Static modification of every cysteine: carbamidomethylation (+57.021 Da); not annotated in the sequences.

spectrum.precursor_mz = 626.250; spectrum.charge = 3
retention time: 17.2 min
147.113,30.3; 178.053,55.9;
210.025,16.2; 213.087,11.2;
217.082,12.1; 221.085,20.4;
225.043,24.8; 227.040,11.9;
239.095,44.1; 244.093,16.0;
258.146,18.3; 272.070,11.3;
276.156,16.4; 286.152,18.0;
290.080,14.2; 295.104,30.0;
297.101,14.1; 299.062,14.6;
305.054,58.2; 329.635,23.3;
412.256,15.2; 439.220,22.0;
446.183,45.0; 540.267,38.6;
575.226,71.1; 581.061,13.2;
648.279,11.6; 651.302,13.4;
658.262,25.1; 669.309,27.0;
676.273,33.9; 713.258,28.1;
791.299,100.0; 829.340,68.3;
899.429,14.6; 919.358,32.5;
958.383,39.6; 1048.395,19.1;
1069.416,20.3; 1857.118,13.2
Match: RECETDQECETYEK (prob. 0.99)
Modified residues: only the fixed ones; Chemical formula: C73H113N21O33S2; Share of listed intensity explained: 65%; Bonds covered: 12 of 13; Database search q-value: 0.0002; Source protein: WAP, Kazal, immunoglobulin, Kunitz and NTR domain-containing protein 2 (Wfikkn2, Q7TQN3); Organism: Mus musculus
Ions assigned:
147.113  y1
276.156  y2
439.220  y3
540.267  y4
669.309  y5
829.340  y6
958.383  y7
286.152  b2
446.183  b3
575.226  b4
676.273  b5
791.299  b6
919.358  b7
1048.395  b8
258.146  y2-H2O
651.302  y5-H2O
1069.416  y8-NH3
658.262  b5-H2O
329.635  b5-H2O^2
648.279  a5
217.082  int TD
244.093  int DQ
272.070  int EC-H2O
290.080  int EC

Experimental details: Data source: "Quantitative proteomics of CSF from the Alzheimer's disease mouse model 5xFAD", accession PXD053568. Source species: Mus musculus. Sample details: material: cerebrospinal fluid. Proteolysis: trypsin. These are HCD spectra acquired on Q Exactive HF.